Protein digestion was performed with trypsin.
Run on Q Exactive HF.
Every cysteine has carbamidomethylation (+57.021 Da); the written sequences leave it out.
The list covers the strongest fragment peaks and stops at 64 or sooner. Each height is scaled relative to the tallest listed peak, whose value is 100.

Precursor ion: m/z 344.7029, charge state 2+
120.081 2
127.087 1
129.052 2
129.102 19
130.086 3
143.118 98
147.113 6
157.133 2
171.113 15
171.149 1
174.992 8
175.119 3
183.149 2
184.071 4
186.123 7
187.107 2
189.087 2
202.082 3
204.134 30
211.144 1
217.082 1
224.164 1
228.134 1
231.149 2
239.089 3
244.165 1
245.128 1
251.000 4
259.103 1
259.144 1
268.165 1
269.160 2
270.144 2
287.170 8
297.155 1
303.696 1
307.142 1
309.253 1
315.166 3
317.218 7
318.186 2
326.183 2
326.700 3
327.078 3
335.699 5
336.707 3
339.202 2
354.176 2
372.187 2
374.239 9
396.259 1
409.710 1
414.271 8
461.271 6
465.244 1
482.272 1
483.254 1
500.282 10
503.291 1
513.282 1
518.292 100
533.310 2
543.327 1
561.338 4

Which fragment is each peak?
y(1)-H2O: 129.102
y(1)-NH3: 130.086
a(2): 143.118
y(1): 147.113
b(2): 171.113
internal-GSG-H2O: 184.071
y(2)-H2O: 186.123
y(2)-NH3: 187.107
internal-GSG: 202.082
y(2): 204.134
b(3): 228.134
a(4): 287.170
b(4)-H2O: 297.155
b(4): 315.166
y(3): 317.218
p-H2O²⁺: 335.699
b(5)-H2O: 354.176
b(5): 372.187
y(4): 374.239
y(5): 461.271
y(6)-H2O: 500.282
y(6): 518.292

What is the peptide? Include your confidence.
GIGSGLGK
Chance of being right: 0.99
Alternative assignments: none found